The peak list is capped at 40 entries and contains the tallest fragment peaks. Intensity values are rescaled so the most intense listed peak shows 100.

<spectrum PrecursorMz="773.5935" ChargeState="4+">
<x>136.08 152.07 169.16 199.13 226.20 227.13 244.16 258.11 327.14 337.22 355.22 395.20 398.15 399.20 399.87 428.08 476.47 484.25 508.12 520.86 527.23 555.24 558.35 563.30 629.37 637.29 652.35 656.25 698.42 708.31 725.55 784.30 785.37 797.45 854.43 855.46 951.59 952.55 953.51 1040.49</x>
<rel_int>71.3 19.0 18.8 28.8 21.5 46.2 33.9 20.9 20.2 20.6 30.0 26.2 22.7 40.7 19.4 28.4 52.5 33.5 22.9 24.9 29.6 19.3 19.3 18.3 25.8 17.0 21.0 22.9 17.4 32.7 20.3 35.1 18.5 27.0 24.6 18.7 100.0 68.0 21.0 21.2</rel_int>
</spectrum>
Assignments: -
Peptide candidates: unknown
Precursor neutral mass: 3090.345 Da

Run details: The sample analysed here came from Mus musculus. MS used: Orbitrap Fusion Lumos. Fragments were measured at unit resolution, so match them within 0.5 m/z.